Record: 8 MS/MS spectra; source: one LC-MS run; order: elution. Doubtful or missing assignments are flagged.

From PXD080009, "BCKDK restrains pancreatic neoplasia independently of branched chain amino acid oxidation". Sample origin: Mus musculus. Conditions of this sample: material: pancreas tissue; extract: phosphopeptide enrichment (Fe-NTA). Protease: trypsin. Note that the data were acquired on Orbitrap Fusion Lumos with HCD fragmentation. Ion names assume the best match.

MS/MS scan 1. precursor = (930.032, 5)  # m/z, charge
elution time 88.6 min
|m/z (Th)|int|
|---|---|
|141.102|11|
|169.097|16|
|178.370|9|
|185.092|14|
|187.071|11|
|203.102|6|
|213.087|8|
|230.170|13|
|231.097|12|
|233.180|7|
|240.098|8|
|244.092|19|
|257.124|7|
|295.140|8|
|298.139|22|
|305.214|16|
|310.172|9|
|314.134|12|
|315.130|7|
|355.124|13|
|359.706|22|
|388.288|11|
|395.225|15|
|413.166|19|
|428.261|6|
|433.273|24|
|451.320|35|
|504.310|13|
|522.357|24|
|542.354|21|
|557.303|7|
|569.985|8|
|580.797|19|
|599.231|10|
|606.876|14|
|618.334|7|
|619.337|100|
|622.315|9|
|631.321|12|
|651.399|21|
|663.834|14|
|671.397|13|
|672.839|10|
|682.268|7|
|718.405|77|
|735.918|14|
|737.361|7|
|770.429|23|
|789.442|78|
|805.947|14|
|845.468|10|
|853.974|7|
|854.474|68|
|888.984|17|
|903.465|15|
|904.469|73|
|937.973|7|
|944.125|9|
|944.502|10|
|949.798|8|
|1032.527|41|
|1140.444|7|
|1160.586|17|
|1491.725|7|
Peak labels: 619.337 is b3, 789.442 is b5, 718.405 is b4, 904.469 is b6, 854.474 is y10-H3PO4++, 1032.527 is b7, 451.320 is y1, 522.357 is y2, 433.273 is b1, 770.429 is y8-H3PO4++, 298.139 is internal PAE, 542.354 is y4++, 651.399 is y3, 244.092 is internal DQ, 1160.586 is b8, 169.097 is internal PA, 305.214 is tag ion, 903.465 is y10++, 606.876 is y5++, 185.092 is internal TT-H2O, 735.918 is y7++, 805.947 is y9-H3PO4++, 504.310 is b2, 671.397 is y6++, 231.097 is internal TE, 187.071 is internal AD, 141.102 is internal PA-CO, 213.087 is internal TE-H2O, 257.124 is internal QQ, 315.130 is internal ADQ, 1491.725 is b11, 937.973 is y11-H3PO4++, 203.102 is internal TT
Proposed sequence: [TMTpro]-QADVADQQTTELPAENGETENQS[Phospho]PAS[Phospho]EEEK[TMTpro]EAK[TMTpro] - very likely, 85%; or [TMTpro]-QADVADQQTT[Phospho]ELPAENGETENQSPAS[Phospho]EEEK[TMTpro]EAK[TMTpro] - long shot, 5%; or [TMTpro]-QADVADQQT[Phospho]TELPAENGETENQSPAS[Phospho]EEEK[TMTpro]EAK[TMTpro] - long shot, 5%

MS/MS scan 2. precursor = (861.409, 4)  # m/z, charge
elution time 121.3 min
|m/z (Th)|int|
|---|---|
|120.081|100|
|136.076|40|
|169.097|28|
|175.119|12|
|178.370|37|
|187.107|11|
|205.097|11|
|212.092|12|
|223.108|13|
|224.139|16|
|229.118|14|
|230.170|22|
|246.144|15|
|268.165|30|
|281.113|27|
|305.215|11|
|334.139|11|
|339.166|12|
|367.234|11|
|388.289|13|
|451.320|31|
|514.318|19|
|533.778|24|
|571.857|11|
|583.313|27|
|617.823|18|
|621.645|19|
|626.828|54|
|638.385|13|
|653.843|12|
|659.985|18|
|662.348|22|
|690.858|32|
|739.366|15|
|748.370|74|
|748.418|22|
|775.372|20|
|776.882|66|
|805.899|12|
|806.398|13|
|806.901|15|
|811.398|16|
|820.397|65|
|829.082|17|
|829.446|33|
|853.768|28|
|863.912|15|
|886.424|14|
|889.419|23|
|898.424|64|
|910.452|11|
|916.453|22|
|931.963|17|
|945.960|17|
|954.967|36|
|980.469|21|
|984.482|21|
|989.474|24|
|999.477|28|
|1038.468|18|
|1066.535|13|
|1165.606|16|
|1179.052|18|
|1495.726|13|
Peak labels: 898.424 is b15-NH3++, 626.828 is b8++, 136.076 is Imm-Y, 954.967 is b16-NH3++, 690.858 is b10++, 268.165 is internal PAV, 583.313 is b7++, 533.778 is b6++, 662.348 is b9++, 617.823 is b8-H2O++, 1165.606 is b7, 811.398 is b13-NH3++, 739.366 is b11-NH3++, 246.144 is y2, 229.118 is y2-NH3, 305.215 is tag ion, 367.234 is internal PAVV
Proposed sequence: [TMTpro]-RSPYEEVSAGNGSSSLSY[Phospho]TNPAVVTTSANL - long shot, 20%; or [TMTpro]-RSPYEEVSAGNGSSSLS[Phospho]YTNPAVVTTSANL - long shot, 10%; or [TMTpro]-RSPYEEVSAGNGSSS[Phospho]LSYTNPAVVTTSANL - long shot, 5%; or [TMTpro]-RSPYEEVSAGNGSS[Phospho]SLSYTNPAVVTTSANL - long shot, 5%

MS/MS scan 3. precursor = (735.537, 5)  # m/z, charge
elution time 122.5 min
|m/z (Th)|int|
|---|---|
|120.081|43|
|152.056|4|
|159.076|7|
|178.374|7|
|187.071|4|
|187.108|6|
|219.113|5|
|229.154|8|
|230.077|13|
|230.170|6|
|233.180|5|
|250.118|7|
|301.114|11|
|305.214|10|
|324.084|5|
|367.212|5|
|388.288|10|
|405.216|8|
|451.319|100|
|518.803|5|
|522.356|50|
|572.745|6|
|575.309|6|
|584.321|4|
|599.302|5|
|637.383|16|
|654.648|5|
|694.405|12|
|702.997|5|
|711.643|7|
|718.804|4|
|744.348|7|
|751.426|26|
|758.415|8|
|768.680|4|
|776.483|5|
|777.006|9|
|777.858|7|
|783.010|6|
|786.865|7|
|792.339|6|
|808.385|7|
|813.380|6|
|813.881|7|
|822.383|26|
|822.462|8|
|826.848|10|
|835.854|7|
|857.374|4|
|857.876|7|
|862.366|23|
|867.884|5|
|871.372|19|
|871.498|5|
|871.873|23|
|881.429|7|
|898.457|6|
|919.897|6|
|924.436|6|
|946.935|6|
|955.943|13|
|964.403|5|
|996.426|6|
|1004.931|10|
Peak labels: 451.319 is y1, 522.356 is y2, 120.081 is Imm-F, 822.383 is b12-H3PO4++, 751.426 is y5, 871.873 is b12++ M+1, 862.366 is b12-H2O++, 871.372 is b12++, 637.383 is y3, 230.077 is internal GGD, 694.405 is y4, 301.114 is internal AGGD, 826.848 is b11-H2O++, 305.214 is tag ion, 1004.931 is b15-H3PO4++, 822.462 is y6, 835.854 is b11++, 159.076 is internal SA, 786.865 is b11-H3PO4++, 924.436 is b6-H3PO4, 792.339 is b10++, 919.897 is b13++, 575.309 is b3-H3PO4, 219.113 is internal FA, 599.302 is internal PTGTLE, 367.212 is y5-H2O++, 187.071 is internal DA, 718.804 is b9++
Proposed sequence: [TMTpro]-SNS[Phospho]FSDEREFSAPST[Phospho]PTGTLEFAGGDAK[TMTpro] - toss-up, 40%; or [TMTpro]-S[Phospho]NSFSDEREFSAPST[Phospho]PTGTLEFAGGDAK[TMTpro] - long shot, 20%; or [TMTpro]-SNSFS[Phospho]DEREFSAPST[Phospho]PTGTLEFAGGDAK[TMTpro] - long shot, 10%; or [TMTpro]-SNS[Phospho]FSDEREFSAPS[Phospho]TPTGTLEFAGGDAK[TMTpro] - long shot, 10%

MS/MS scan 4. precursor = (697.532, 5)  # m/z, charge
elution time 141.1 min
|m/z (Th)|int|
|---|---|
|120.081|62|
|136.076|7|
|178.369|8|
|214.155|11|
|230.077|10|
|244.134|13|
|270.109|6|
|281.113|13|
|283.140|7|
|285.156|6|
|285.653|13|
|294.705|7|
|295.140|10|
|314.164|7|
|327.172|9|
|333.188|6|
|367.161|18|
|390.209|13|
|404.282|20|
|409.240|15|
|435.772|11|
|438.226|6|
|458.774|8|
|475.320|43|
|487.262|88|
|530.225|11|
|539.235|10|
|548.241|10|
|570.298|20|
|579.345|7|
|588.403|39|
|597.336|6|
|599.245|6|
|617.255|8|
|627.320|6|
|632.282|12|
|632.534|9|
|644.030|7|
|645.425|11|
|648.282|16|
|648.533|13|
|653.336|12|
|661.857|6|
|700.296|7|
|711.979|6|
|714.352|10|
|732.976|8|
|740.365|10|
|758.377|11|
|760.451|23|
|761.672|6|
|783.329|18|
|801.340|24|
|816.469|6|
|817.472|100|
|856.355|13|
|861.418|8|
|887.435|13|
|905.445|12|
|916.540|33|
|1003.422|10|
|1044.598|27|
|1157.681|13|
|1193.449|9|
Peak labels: 817.472 is b6, 487.262 is y5, 120.081 is Imm-F, 475.320 is b2, 588.403 is b3, 916.540 is b7, 1044.598 is b8, 760.451 is b5, 404.282 is b1, 570.298 is y6-H3PO4, 367.161 is internal PPGD, 856.355 is y8, 244.134 is y5++, 285.653 is y6-H3PO4++, 390.209 is y4, 1157.681 is b9, 905.445 is y9-H3PO4, 530.225 is internal PPGDY, 645.425 is b4, 758.377 is y8-H3PO4, 1003.422 is y9, 230.077 is internal GDG, 617.255 is internal PPGDYS, 136.076 is Imm-Y, 270.109 is internal PGD, 333.188 is y3, 285.156 is internal GVQ
Proposed sequence: [TMTpro]-VALGDGVQLPPGDYSTT[Phospho]PGGTLFSTT[Phospho]PGGTR - toss-up, 50%; or [TMTpro]-VALGDGVQLPPGDYSTTPGGT[Phospho]LFSTT[Phospho]PGGTR - long shot, 15%; or [TMTpro]-VALGDGVQLPPGDYS[Phospho]TTPGGTLFSTT[Phospho]PGGTR - long shot, 15%; or [TMTpro]-VALGDGVQLPPGDYST[Phospho]TPGGTLFSTT[Phospho]PGGTR - long shot, 10%

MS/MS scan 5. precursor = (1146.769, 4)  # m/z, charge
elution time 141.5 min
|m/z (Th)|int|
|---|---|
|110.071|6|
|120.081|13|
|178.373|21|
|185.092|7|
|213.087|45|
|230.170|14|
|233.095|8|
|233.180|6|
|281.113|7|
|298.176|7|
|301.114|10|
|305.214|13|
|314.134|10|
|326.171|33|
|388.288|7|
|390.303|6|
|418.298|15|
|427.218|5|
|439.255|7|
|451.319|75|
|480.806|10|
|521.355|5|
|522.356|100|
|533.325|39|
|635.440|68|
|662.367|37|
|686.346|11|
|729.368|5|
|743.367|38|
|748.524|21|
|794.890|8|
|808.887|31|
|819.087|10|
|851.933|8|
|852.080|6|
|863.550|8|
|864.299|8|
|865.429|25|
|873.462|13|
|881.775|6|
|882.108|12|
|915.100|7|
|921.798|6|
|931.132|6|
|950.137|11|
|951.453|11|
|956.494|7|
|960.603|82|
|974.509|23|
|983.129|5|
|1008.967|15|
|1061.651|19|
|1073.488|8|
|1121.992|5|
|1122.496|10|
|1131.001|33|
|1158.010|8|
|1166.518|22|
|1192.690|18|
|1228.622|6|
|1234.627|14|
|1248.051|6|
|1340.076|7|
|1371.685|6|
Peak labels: 522.356 is y2, 960.603 is y6, 451.319 is y1, 635.440 is y3, 213.087 is internal PD, 533.325 is b2, 743.367 is b10++, 662.367 is b3, 1131.001 is b17++, 326.171 is internal PDI, 808.887 is b11++, 865.429 is b12++, 974.509 is b6, 1166.518 is b18++, 748.524 is y4, 1061.651 is y7, 1192.690 is y8, 418.298 is b1, 1008.967 is b15++, 1234.627 is b8, 305.214 is tag ion, 873.462 is b5, 951.453 is b14++, 686.346 is b9++, 301.114 is internal EGN, 314.134 is internal TPD, 1122.496 is b17-NH3++, 480.806 is y6++, 1073.488 is b16++, 1158.010 is b18-NH3++, 233.095 is internal MT, 863.550 is y5, 1340.076 is b21-H3PO4++, 185.092 is internal PD-CO, 956.494 is b6-H2O, 439.255 is internal PDIL, 1248.051 is b19++, 110.071 is Imm-H, 390.303 is a1, 1371.685 is b9, 427.218 is internal TPDI, 1121.992 is b17-H2O++
Proposed sequence: [TMTpro]-IDEPNTPYHNMIGDDEDAYS[Phospho]DSEGNEVMTPDILAK[TMTpro] - toss-up, 60%; or [TMTpro]-IDEPNTPYHNMIGDDEDAYSDS[Phospho]EGNEVMTPDILAK[TMTpro] - long shot, 35%; or [TMTpro]-IDEPNTPYHNMIGDDEDAY[Phospho]SDSEGNEVMTPDILAK[TMTpro] - long shot, 5%

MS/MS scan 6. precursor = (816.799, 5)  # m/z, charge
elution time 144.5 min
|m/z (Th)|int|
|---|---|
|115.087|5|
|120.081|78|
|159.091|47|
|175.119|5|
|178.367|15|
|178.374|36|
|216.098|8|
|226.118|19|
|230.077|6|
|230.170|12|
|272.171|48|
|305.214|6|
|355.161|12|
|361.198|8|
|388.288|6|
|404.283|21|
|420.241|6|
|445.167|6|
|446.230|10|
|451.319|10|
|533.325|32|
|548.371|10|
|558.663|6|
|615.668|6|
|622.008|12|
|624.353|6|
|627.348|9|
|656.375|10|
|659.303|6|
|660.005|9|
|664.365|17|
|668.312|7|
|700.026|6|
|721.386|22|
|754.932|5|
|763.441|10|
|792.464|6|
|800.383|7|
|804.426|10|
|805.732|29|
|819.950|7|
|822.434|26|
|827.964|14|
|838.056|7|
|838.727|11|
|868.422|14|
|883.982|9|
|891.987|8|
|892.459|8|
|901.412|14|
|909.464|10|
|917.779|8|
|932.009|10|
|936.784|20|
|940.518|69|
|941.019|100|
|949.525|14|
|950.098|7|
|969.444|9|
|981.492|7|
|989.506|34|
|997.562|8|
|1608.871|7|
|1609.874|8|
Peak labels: 272.171 is y2, 159.091 is Imm-W, 533.325 is b2, 822.434 is b5, 721.386 is b4, 404.283 is b1, 664.365 is b3, 355.161 is internal PQE, 909.464 is b6, 804.426 is b5-H2O, 305.214 is tag ion, 445.167 is internal SQND, 175.119 is y1
Proposed sequence: [TMTpro]-VEMGTSSQNDVDM[Oxidation]SWIPQETLNQINK[TMTpro]AS[Phospho]PR - toss-up, 60%; or [TMTpro]-VEMGTSS[Phospho]QNDVDM[Oxidation]SWIPQETLNQINK[TMTpro]ASPR - long shot, 20%; or [TMTpro]-VEMGTS[Phospho]SQNDVDM[Oxidation]SWIPQETLNQINK[TMTpro]ASPR - long shot, 5%

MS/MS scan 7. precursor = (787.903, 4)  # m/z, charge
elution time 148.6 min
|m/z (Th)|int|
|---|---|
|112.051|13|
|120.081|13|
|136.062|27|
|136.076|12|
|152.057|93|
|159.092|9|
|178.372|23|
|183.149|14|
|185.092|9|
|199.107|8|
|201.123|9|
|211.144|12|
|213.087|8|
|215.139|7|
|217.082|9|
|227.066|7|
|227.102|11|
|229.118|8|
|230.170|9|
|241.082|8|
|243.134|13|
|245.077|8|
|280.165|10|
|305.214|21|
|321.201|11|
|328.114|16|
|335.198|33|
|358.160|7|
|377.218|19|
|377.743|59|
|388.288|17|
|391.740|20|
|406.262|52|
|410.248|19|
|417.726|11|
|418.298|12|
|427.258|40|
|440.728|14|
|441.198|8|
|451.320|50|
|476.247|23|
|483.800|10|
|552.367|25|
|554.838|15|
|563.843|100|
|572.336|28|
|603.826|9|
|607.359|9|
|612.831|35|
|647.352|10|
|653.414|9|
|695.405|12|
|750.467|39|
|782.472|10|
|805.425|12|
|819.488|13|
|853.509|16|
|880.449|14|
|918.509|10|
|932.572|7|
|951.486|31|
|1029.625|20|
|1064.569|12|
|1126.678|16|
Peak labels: 563.843 is y8-H3PO4++, 406.262 is b1, 451.320 is y1, 750.467 is y4, 612.831 is y8++, 951.486 is b6, 572.336 is b3-H3PO4, 552.367 is y2, 305.214 is tag ion, 1029.625 is y7-H3PO4, 410.248 is y5-H3PO4++, 853.509 is b6-H3PO4, 1126.678 is y8-H3PO4, 183.149 is internal PL-CO, 880.449 is b5, 243.134 is internal LE, 819.488 is y5-H3PO4, 1064.569 is b7, 211.144 is internal PL, 782.472 is b5-H3PO4, 217.082 is internal DT, 185.092 is internal SP, 201.123 is internal TV, 607.359 is y9-H3PO4++, 603.826 is y8-H2O++, 653.414 is y3, 229.118 is internal VE, 199.107 is internal PT, 245.077 is internal ED, 932.572 is y6-H3PO4, 227.066 is internal ED-H2O, 215.139 is internal LE-CO, 358.160 is internal LED
Proposed sequence: [TMTpro]-TPS[Phospho]PLALEDTVELSSPPLS[Phospho]PTTK[TMTpro] - near certain, 99%

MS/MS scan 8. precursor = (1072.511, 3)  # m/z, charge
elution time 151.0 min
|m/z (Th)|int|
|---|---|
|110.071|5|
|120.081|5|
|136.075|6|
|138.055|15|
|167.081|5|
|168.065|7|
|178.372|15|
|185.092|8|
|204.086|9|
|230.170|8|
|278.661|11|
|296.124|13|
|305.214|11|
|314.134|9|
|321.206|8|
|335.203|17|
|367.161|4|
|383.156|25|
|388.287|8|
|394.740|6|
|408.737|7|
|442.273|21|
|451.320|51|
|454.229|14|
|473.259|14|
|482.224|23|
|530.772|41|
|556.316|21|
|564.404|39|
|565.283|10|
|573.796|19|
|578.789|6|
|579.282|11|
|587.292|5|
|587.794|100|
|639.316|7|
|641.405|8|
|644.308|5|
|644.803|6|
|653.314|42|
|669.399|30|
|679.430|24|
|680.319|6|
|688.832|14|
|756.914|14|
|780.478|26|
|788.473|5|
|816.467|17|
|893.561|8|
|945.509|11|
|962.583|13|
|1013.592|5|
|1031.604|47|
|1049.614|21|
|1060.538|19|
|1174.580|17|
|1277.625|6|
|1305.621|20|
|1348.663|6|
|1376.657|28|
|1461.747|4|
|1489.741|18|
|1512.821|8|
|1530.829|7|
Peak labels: 587.794 is b7++, 451.320 is y1, 653.314 is b8++, 530.772 is b6++, 564.404 is y2, 669.399 is b3, 1376.657 is b9, 780.478 is y4, 679.430 is y3, 442.273 is b1, 1049.614 is y7-H3PO4, 556.316 is b2, 1305.621 is b8, 1060.538 is b6, 1489.741 is b10, 816.467 is b4, 335.203 is b3++, 1174.580 is b7, 688.832 is b9++, 473.259 is b5++, 962.583 is y6-H3PO4, 296.124 is internal PSE-H2O, 945.509 is b5, 305.214 is tag ion, 579.282 is b7-NH3++, 278.661 is b2++, 314.134 is internal PSE, 641.405 is a3, 185.092 is internal PS, 893.561 is y5, 408.737 is b4++, 578.789 is b7-H2O++, 1277.625 is a8, 680.319 is b9-NH3++, 644.803 is b8-NH3++, 1348.663 is a9, 644.308 is b8-H2O++, 167.081 is internal PS-H2O, 788.473 is a4, 120.081 is Imm-F, 110.071 is Imm-H, 1461.747 is a10
Proposed sequence: [TMTpro]-HNLFEDNMALPSES[Phospho]VSS[Phospho]LTDLK[TMTpro] - toss-up, 50%; or [TMTpro]-HNLFEDNMALPS[Phospho]ESVSS[Phospho]LTDLK[TMTpro] - toss-up, 40%